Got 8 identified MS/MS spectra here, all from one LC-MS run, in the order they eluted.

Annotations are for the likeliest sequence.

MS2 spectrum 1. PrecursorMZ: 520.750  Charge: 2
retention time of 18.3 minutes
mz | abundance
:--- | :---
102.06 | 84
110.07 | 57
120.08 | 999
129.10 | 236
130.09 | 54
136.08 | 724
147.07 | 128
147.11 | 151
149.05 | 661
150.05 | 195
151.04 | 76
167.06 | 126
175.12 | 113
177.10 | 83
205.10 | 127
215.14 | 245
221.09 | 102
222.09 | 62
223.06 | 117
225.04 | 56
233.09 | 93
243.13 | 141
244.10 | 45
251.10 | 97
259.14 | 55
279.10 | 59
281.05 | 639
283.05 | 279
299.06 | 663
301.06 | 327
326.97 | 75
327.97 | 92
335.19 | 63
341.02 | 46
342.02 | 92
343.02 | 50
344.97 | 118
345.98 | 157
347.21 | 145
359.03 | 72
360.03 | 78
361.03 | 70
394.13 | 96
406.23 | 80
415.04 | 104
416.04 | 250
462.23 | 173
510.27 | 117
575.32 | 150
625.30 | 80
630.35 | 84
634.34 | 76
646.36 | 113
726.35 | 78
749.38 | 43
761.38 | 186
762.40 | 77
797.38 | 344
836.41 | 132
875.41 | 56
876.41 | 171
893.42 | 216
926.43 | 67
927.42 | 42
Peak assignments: 147.11 y(1) +K | 335.19 y(3) +ST | 406.23 y(4) +A | 634.34 y(6) +LD | 749.38 y(7) +D | 836.41 y(8) +S | 893.42 y(9) +G | 205.10 b(2) +FG | 129.10 y(1)-H2O | 130.09 y(1)-NH3 | 875.41 y(9)-H2O | 876.41 y(9)-NH3 | 177.10 a(2) | 120.08 Imm-F
First choice: FGSDLDASTK
Probability: 0.98
Lower-ranked matches: -

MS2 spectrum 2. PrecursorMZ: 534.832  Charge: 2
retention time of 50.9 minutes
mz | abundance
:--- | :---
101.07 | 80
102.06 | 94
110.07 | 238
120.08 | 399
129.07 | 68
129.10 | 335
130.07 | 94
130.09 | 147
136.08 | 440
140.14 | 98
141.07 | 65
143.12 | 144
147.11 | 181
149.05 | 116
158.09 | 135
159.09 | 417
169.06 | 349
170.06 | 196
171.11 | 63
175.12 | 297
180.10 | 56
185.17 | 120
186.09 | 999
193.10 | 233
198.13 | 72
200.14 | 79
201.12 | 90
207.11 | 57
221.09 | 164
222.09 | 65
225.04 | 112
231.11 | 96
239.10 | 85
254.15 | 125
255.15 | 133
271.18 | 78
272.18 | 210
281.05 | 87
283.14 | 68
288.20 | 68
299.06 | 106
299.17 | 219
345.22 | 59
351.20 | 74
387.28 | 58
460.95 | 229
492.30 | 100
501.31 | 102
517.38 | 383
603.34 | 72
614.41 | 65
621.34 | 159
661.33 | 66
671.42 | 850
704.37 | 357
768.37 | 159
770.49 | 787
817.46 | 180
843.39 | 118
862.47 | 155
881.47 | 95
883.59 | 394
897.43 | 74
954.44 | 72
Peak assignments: 175.12 y(1) +R | 288.20 y(2) +L | 387.28 y(3) +V | 501.31 y(4) +N | 614.41 y(5) +L | 671.42 y(6) +G | 770.49 y(7) +V | 883.59 y(8) +I | 186.09 b(2) +GQ | 299.17 b(3) +I | 169.06 b(2)-NH3 | 158.09 a(2) | 271.18 a(3) | 101.07 Imm-Q
First choice: GQIVGLNVLR
Probability: 0.99
Lower-ranked matches: -

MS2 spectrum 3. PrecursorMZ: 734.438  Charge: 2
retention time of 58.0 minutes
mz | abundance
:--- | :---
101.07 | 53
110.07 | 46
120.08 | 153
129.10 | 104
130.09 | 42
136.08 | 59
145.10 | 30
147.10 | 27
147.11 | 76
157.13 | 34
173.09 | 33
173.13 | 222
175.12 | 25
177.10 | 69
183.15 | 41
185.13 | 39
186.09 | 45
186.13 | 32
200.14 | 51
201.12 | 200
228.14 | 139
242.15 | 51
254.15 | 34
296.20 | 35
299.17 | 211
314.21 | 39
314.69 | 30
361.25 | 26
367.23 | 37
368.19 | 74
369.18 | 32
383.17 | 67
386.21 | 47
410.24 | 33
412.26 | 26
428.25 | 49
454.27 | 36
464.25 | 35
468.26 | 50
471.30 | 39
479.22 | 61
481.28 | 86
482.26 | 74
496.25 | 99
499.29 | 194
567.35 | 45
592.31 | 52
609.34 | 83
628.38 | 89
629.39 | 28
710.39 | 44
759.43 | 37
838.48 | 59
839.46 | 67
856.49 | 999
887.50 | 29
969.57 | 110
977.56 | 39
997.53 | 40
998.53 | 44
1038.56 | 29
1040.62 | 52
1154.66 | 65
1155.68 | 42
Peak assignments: 147.11 y(1) +K | 361.25 y(3) +LT | 759.43 y(7) | 856.49 y(8) +P | 969.57 y(9) +I | 1040.62 y(10) +A | 1154.66 y(11) +N | 201.12 b(2) +SI | 314.21 b(3) +I | 428.25 b(4) +N | 499.29 b(5) +A | 129.10 y(1)-H2O | 130.09 y(1)-NH3 | 838.48 y(8)-H2O | 839.46 y(8)-NH3 | 296.20 b(3)-H2O | 410.24 b(4)-H2O | 481.28 b(5)-H2O | 482.26 b(5)-NH3 | 173.13 a(2) | 471.30 a(5) | 157.13 int(AI-CO) | 185.13 int(AI) | 186.09 int(NA) | 200.14 int(IN-CO) | 228.14 int(IN) | 299.17 int(INA) | 383.17 int(PGNN) | 412.26 int(IINA) | 496.25 int(PGNNI) | 609.34 int(PGNNIL)
First choice: SIINAIPGNNILTK
Probability: 0.90
Lower-ranked matches: -

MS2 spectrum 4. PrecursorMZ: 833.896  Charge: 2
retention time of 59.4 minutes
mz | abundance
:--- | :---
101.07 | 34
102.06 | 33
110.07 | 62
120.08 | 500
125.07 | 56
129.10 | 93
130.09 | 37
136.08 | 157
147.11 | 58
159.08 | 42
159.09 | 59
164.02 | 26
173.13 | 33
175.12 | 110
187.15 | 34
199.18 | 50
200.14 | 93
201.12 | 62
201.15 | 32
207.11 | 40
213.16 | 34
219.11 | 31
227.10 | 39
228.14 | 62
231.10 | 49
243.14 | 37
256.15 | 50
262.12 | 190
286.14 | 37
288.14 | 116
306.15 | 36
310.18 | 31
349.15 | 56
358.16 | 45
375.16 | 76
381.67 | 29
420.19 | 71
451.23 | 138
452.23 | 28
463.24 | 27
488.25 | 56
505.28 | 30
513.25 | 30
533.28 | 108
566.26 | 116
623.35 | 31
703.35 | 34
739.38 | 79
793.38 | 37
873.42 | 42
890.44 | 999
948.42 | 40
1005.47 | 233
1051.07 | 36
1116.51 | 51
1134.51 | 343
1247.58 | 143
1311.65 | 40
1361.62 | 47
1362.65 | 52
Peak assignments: 175.12 y(1) +R | 451.23 y(3) +FE | 566.26 y(4) +D | 793.38 y(6) +NI | 890.44 y(7) +P | 1005.47 y(8) +D | 1134.51 y(9) +E | 1247.58 y(10) +L | 159.08 b(2) +AS | 306.15 b(3) +F | 420.19 b(4) +N | 533.28 b(5) +L | 873.42 y(7)-NH3 | 1116.51 y(9)-H2O | 288.14 b(3)-H2O | 505.28 a(5) | 200.14 int(NL-CO) | 228.14 int(NL) | 243.14 int(LE) | 262.12 int(FN) | 349.15 int(SFN) | 358.16 int(LED) | 102.06 Imm-E | 120.08 Imm-F
First choice: ASFNLEDPNIDFER
Probability: 0.99
Lower-ranked matches: -

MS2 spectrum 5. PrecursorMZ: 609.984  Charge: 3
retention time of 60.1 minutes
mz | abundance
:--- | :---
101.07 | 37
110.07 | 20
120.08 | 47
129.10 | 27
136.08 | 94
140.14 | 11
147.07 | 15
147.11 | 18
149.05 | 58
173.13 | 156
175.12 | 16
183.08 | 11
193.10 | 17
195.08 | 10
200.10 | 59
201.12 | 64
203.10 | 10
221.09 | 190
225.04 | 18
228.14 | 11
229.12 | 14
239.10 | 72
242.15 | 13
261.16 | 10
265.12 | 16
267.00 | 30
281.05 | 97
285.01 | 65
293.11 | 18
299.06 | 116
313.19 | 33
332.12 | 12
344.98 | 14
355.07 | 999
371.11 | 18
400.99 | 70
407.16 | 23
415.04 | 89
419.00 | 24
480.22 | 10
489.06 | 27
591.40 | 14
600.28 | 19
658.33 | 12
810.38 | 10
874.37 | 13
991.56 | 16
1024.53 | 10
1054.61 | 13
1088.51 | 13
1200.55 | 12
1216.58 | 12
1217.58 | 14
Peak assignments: 147.11 y(1) +K | 480.22 y(4) +DAM[+15.9949] | 874.37 y(7) +EQH | 1088.51 y(9) +TL | 1216.58 y(10) +Q | 658.33 y(11)++ +V | 201.12 b(2) +TV | 129.10 y(1)-H2O | 810.38 y(7)-CH4SO | 600.28 y(10)-NH3++ | 173.13 a(2) | 101.07 Imm-Q | 110.07 Imm-H | 1217.58 y(10) M+1
First choice: TVAQLVQTLEQHDAM[+15.9949]K
Probability: 0.90
Lower-ranked matches: -

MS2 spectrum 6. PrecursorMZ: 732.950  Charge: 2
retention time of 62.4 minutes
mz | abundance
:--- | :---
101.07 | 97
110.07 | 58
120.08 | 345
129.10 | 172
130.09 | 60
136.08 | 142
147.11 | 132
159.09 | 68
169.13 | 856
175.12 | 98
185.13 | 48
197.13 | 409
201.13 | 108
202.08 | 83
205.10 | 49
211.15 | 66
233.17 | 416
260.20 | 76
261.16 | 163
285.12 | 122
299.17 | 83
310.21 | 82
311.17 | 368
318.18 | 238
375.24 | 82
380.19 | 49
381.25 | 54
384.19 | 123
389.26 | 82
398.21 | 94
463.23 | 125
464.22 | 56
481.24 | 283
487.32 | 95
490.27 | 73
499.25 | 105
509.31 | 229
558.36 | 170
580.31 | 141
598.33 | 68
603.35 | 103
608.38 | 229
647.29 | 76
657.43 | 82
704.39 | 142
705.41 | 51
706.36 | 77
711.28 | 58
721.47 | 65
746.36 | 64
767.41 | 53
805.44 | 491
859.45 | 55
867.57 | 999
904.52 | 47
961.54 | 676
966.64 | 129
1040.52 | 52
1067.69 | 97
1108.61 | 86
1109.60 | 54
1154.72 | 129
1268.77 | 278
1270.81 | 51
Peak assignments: 147.11 y(1) +K | 260.20 y(2) +L | 487.32 y(4) +QV | 558.36 y(5) +A | 657.43 y(6) +V | 867.57 y(8) +PI | 966.64 y(9) +V | 1067.69 y(10) +T | 1154.72 y(11) +S | 1268.77 y(12) +N | 197.13 b(2) +PV | 311.17 b(3) +N | 398.21 b(4) +S | 499.25 b(5) +T | 598.33 b(6) +V | 129.10 y(1)-H2O | 130.09 y(1)-NH3 | 380.19 b(4)-H2O | 481.24 b(5)-H2O | 580.31 b(6)-H2O | 961.54 b(10)-NH3 | 169.13 a(2) | 201.13 int(TV) | 202.08 int(NS) | 211.15 int(PI) | 299.17 int(VAQ) | 310.21 int(VPI) | 381.25 int(PIVA) | 509.31 int(PIVAQ) | 608.38 int(PIVAQV) | 101.07 Imm-Q
First choice: PVNSTVPIVAQVLK
Probability: 0.99
Lower-ranked matches: -

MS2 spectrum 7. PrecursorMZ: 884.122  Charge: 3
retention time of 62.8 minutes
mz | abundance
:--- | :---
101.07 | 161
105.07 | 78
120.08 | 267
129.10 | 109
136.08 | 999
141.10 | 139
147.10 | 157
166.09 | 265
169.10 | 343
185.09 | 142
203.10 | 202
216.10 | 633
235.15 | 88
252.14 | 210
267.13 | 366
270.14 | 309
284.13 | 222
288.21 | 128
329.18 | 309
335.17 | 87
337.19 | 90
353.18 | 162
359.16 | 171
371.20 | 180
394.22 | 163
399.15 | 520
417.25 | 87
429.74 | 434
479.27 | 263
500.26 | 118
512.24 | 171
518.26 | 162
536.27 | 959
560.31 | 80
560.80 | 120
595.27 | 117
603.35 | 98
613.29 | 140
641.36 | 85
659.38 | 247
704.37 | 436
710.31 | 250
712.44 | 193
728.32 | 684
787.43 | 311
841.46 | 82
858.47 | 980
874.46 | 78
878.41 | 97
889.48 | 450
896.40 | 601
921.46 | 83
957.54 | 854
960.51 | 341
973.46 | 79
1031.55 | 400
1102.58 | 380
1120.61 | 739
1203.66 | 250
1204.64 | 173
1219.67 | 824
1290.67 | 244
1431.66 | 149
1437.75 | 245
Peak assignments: 166.09 y(1) +F | 267.13 y(2) +T | 536.27 y(5) +PAT | 704.37 y(7) +PA | 1431.66 y(14) | 560.31 b(6) | 659.38 b(7) +V | 787.43 b(8) +Q | 394.22 b(8)++ | 858.47 b(9) +A | 429.74 b(9)++ | 957.54 b(10) +V | 479.27 b(10)++ | 1120.61 b(11) +Y | 560.80 b(11)++ | 1219.67 b(12) +V | 518.26 y(5)-H2O | 169.10 b(2)-NH3 | 641.36 b(7)-H2O | 1102.58 b(11)-H2O | 185.09 int(TT-H2O) | 203.10 int(TT) | 252.14 int(PAT-H2O) | 270.14 int(PAT) | 284.13 int(PAD) | 337.19 int(PAPA) | 371.20 int(PATT) | 399.15 int(PADD) | 512.24 int(PADDL) | 613.29 int(PADDLT) | 101.07 Imm-Q | 120.08 Imm-F | 136.08 Imm-Y
First choice: KGSVTSVQAVYVPADDLTDPAPATTF
Probability: 0.90
Lower-ranked matches: -

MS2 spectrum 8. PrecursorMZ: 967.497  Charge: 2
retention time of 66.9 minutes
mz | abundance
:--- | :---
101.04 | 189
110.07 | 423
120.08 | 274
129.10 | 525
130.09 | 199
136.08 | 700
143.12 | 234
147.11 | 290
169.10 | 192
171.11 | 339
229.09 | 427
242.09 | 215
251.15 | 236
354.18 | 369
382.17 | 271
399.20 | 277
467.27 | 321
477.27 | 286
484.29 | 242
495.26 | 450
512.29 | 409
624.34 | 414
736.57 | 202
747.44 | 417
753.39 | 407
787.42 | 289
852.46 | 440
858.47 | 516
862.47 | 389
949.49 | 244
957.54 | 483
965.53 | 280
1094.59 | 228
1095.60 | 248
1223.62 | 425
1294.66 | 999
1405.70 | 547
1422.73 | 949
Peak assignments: 147.11 y(1) +K | 477.27 y(5) | 624.34 y(6) +F | 753.39 y(7) +E | 852.46 y(8) +V | 965.53 y(9) +L | 1094.59 y(10) +E | 1223.62 y(11) +E | 1294.66 y(12) +A | 1422.73 y(13) +Q | 171.11 b(2) +GL | 399.20 b(4) +NN | 512.29 b(5) +I | 129.10 y(1)-H2O | 130.09 y(1)-NH3 | 1405.70 y(13)-NH3 | 382.17 b(4)-NH3 | 495.26 b(5)-NH3 | 143.12 a(2) | 484.29 a(5) | 229.09 int(NN) | 120.08 Imm-F | 1095.60 y(10) M+1
First choice: GLNNIQAEELVEFSSGVK
Probability: 0.99
Lower-ranked matches: -

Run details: Organism(s): Saccharomyces cerevisiae. Sample conditions: material: mitochondria; genotype: wild type; method: Orbitrap Exploris 480, DDA positive mode. Proteins were cut into peptides with trypsin. Fragmentation was done with HCD.